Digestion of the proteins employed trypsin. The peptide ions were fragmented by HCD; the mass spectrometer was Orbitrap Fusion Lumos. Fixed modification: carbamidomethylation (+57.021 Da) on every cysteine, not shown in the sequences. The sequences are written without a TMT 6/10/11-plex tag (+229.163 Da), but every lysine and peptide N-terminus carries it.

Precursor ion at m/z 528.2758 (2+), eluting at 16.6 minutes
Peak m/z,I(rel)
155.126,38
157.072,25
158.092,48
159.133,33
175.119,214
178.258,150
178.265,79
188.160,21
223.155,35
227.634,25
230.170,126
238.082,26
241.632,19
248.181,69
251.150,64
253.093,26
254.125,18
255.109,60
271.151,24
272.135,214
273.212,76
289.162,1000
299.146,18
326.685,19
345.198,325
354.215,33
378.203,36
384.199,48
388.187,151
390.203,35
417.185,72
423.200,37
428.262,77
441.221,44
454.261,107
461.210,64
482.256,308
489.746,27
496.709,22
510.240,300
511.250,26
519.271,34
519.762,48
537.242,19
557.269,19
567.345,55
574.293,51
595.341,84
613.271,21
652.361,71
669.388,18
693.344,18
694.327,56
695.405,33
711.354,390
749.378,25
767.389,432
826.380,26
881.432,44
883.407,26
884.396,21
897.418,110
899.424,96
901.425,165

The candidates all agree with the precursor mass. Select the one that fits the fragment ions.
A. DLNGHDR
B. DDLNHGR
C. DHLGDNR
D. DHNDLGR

Candidate C. Looking at matched b and y ions, we get 5 for A, 5 for B, 14 for C and 7 for D.

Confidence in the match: high, 99%
Identified fragments: {"y2": 289.162, "b5": 767.389, "y6": 711.354, "b1": 345.198, "b2": 482.256, "y1": 175.119, "y2-17": 272.135, "tag ion": 230.170, "a2": 454.261, "b3": 595.341, "b4": 652.361, "int. HL": 251.150, "y4": 461.210, "y6-17": 694.327, "a3": 567.345, "y5": 574.293, "y1-17": 158.092, "b5(2+)": 384.199, "prec-17(2+)": 519.762, "b6(2+)": 441.221, "b6": 881.432, "int. HLGD": 423.200, "int. HL-28": 223.155, "prec-18(2+)": 519.271, "b5-18": 749.378, "y2-18": 271.151, "y5-17": 557.269, "b4(2+)": 326.685, "y6-18": 693.344}